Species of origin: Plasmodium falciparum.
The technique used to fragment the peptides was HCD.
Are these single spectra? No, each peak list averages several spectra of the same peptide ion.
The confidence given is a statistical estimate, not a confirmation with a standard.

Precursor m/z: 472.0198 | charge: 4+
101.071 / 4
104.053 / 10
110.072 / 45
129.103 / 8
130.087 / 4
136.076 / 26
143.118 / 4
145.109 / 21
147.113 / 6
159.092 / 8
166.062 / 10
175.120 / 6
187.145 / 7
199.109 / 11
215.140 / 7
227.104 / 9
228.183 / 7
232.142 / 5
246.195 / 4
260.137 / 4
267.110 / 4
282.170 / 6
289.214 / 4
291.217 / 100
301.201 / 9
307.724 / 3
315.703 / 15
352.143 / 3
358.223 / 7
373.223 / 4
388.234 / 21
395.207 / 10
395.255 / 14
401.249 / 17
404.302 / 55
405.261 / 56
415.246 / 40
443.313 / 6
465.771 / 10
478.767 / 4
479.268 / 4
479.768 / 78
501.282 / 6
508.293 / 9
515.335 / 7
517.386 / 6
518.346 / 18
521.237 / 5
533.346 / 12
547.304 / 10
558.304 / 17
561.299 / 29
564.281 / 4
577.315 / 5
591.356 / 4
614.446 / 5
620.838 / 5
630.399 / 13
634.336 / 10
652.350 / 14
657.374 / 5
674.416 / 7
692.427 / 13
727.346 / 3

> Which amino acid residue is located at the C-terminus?
Lysine, symbol K.

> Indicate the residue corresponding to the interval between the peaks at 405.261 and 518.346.
Here the gap is 113.085, a match for leucine or isoleucine (L/I) with its residue mass of 113.084.

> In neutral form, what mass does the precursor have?
1884.050 Da, which is the difference m/z − 1.00728 multiplied by 4.

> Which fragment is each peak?
- 291.217: y1
- 479.768: b7^2
- 405.261: y2
- 110.072: H immonium
- 415.246: b6^2
- 561.299: b8^2
- 136.076: Y immonium
- 145.109: tag ion
- 388.234: y2-NH3
- 518.346: y3
- 395.255: b2
- 692.427: b5
- 674.416: b5-H2O
- 282.170: b1
- 267.110: int. HE
- 564.281: int. PSLHE
- 727.346: int. PSLHEY

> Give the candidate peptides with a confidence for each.
(itraq4)-HLPSLHEYFVLNK(itraq4) [0.99]

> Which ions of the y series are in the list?
y1, y2 and y3.